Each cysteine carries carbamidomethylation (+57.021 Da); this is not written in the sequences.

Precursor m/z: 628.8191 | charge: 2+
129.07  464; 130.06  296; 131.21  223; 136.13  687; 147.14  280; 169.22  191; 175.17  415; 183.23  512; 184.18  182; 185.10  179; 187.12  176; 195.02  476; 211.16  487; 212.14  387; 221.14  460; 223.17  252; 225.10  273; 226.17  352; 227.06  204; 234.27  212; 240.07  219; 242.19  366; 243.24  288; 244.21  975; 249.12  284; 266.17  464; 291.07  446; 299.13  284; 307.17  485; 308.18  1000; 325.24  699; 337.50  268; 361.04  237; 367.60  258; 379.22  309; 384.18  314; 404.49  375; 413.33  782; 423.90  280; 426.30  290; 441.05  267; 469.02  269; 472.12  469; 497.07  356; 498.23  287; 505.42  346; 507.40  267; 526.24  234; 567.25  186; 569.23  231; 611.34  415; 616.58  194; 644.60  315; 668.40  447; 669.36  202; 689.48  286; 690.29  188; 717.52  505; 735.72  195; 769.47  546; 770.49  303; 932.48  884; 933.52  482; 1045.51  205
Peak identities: y1 +K 147.14 | y2 +P 244.21 | y4 +NF 505.42 | y5 +Y 668.40 | y6 +T 769.47 | y7 +Y 932.48 | y8 +L 1045.51 | b3 +NPL 325.24 | y1-H2O 129.07 | y2-H2O 226.17 | b3-H2O 307.17 | b3-NH3 308.18 | Imm-Y 136.13 | y5 isotope 669.36 | y6 isotope 770.49 | y7 isotope 933.52
Potential peptides:
  NPLYTYNFPK (confidence 99%)
Modified residues: none
Calculated mass: 1255.6237 Da
Share of listed intensity explained: 36%
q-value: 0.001
Protein's organism: Fusarium oxysporum
Neutral mass: 1255.624 Da
Order not fixed by the main ion series: N1-P2, N7-F8

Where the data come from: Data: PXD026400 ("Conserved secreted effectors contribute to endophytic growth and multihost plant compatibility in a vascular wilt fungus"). The sample is from Fusarium oxysporum f. sp. lycopersici 4287. Apoplastic fluid or culture filtrate concentrated on 3 kDa cutoff Amicon columns, separated by SDS-PAGE, gel pieces excised and in-gel trypsin digested; LC-MS/MS on LTQ Orbitrap Elite. The sample: strain: 4287; extract: secreted proteins, 3 kDa cutoff concentrate, in-gel trypsin digest. The proteins underwent trypsin digestion. The instrument used was LTQ Orbitrap Elite. Fragment masses are of low resolution, good to about 0.5 m/z.